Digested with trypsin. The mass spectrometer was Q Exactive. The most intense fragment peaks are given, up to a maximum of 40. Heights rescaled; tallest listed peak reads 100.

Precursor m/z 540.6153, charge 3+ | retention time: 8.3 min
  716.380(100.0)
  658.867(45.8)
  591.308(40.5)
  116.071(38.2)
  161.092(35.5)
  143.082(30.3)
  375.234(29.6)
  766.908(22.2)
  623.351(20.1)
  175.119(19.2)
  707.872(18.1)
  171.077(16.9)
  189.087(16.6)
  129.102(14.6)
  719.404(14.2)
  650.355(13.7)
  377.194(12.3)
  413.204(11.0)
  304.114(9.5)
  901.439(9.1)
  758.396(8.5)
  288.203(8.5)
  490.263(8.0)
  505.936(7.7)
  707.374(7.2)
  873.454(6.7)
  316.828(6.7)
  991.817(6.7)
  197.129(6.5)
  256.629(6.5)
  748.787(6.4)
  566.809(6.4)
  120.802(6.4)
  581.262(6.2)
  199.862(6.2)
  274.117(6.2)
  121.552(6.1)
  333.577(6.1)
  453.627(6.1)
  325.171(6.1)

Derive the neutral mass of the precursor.
Neutral mass: 1618.824 Da; formula: (m/z − 1.00728) × 3.

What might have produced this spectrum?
{"STDALRQEKTDTVR": "99%"}

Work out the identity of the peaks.
* 161.092 = a2
* 171.077 = b2-H2O
* 175.119 = y1
* 189.087 = b2
* 304.114 = b3
* 375.234 = y3
* 490.263 = y4
* 566.809 = y9^2
* 591.308 = y5
* 623.351 = y10^2
* 650.355 = y11-NH3^2
* 658.867 = y11^2
* 707.374 = y12-H2O^2
* 707.872 = y12-NH3^2
* 716.380 = y12^2
* 719.404 = y6
* 758.396 = y13-NH3^2
* 766.908 = y13^2
* 901.439 = b8

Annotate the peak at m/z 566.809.
The peak at m/z 566.809 is y9^2: the last 9 residues (RQEKTDTVR), charge 2+.

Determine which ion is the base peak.
mz=716.380; ion=y12^2; description=the last 12 residues (DALRQEKTDTVR), charge 2+

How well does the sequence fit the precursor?
Theoretical m/z 540.6164; mass error -2.1 ppm.